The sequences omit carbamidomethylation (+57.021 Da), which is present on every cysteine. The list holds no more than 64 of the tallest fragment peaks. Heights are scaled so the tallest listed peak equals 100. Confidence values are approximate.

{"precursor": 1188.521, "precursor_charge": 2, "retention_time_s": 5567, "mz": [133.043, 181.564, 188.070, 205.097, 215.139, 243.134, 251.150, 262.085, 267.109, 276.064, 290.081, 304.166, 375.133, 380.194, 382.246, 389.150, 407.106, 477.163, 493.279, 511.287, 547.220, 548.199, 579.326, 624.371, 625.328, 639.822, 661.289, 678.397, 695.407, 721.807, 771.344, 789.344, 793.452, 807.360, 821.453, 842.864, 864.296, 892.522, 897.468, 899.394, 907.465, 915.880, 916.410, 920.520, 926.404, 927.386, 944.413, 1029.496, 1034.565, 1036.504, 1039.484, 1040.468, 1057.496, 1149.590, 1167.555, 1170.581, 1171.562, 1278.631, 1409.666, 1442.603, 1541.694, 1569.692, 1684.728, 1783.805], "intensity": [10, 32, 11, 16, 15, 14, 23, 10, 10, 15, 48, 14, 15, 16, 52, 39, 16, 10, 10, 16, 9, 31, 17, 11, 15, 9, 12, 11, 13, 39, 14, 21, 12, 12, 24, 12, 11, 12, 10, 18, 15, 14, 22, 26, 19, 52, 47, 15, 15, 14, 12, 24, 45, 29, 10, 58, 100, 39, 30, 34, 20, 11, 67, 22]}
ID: LEPREPVVNDEMCDVCEVW - very strong
Calculated mass: 2375.0232 Da | Cleavages seen: 13 of 18 | Protein: PHD finger protein 24 (PHF24, Q9UPV7) | Taxon: Homo sapiens
Peak labels:
y1	205.097
y2	304.166
b2	243.134
b5	625.328
b7	821.453
b8	920.520
b9	1034.565
b10	1149.590
b11	1278.631
b11^2	639.822
b12	1409.666
b13	1569.692
b14	1684.728
b14^2	842.864
b15	1783.805
a2	215.139
a7	793.452
a8	892.522
internal-CDV	375.133
internal-VCE	389.150
internal-MCD	407.106
internal-PREPV	579.326
internal-PREPVV	678.397
imm(C(cam))	133.043

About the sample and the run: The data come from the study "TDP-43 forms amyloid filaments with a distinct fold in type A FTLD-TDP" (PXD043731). Taxon: Homo sapiens. Peptides were produced with chymotrypsin as the protease. Setup: Orbitrap Eclipse, HCD.